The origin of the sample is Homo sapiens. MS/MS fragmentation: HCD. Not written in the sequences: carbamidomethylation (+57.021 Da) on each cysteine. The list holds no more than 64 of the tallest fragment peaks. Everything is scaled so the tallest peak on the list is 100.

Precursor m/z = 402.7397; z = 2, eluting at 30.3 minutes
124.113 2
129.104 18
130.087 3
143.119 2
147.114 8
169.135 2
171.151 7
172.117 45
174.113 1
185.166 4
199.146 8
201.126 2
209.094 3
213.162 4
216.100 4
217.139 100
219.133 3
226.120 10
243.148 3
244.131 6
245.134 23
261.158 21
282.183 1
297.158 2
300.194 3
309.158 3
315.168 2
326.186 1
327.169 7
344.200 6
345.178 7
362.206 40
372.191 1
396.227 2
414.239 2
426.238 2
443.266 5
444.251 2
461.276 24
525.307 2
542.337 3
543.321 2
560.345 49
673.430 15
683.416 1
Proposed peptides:
#1 MLVVTNK [firm, 99%]
Mods: none
Intensity explained: 82%
Taxon: Homo sapiens
Precursor neutral mass: 803.465 Da
Interpreted peaks: 147.114 y(1), 261.158 y(2), 362.206 y(3), 461.276 y(4), 560.345 y(5), 673.430 y(6), 245.134 b(2), 344.200 b(3), 129.104 y(1)-H2O, 130.087 y(1)-NH3, 243.148 y(2)-H2O, 244.131 y(2)-NH3, 345.178 y(3)-NH3, 443.266 y(4)-H2O, 444.251 y(4)-NH3, 542.337 y(5)-H2O, 543.321 y(5)-NH3, 217.139 a(2), 171.151 internal VV-CO, 185.166 internal LV-CO, 199.146 internal VV, 201.126 internal VT, 213.162 internal LV, 216.100 internal TN, 282.183 internal VVT-H2O, 297.158 internal VTN-H2O, 300.194 internal VVT, 315.168 internal VTN, 414.239 internal VVTN